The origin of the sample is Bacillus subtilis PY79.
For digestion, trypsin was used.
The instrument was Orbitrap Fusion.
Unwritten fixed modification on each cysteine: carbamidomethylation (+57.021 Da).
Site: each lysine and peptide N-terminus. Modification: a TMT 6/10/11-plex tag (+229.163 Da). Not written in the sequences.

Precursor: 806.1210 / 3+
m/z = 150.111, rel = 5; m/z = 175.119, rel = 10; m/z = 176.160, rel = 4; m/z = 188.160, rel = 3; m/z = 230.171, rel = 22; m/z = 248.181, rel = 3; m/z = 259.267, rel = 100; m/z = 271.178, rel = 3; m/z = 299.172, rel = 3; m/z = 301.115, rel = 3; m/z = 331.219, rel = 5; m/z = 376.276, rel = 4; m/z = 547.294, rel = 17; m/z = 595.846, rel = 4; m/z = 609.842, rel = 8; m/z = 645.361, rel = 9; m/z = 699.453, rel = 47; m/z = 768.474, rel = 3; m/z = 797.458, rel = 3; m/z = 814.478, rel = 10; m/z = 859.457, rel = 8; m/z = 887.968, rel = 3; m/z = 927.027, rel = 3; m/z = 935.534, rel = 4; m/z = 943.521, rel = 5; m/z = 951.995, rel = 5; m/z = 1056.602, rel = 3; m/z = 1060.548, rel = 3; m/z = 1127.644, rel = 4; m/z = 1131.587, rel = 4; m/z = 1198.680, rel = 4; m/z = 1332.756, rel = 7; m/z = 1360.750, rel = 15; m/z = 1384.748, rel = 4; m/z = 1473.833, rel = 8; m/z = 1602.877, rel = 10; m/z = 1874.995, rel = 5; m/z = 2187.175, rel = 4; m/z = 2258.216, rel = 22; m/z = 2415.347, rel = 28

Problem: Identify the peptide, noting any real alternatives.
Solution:
1. TTDQKGEAAIEN[+0.9840]GQLILR (confidence 0.99)

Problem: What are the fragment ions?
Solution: [(699.453, "y6"), (230.171, "cleaved tag"), (547.294, "b3"), (1360.750, "b9"), (814.478, "y7"), (1602.877, "b11"), (175.119, "y1"), (645.361, "b8++"), (1473.833, "b10"), (859.457, "b12++"), (609.842, "b7++"), (1332.756, "a9"), (943.521, "y8"), (331.219, "b1"), (951.995, "b14++"), (1127.644, "y10"), (935.534, "y15++"), (1384.748, "y13"), (1198.680, "y11"), (887.968, "b13++"), (797.458, "y7-NH3"), (299.172, "internal GQL"), (271.178, "y2-NH3"), (301.115, "internal N[+0.9840]GQ"), (1056.602, "y9"), (927.027, "y15-NH3++")]

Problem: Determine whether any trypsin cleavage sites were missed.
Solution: 1 altogether: after K5.

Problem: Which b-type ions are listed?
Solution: b1, b3, b7, b8, b9, b10, b11, b12, b13 and b14.

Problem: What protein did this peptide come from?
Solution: Putative dipeptidase YtjP (ytjP, O34944), residues 244 to 261.

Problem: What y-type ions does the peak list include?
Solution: y1, y6, y7, y8, y9, y10, y11, y13 and y15.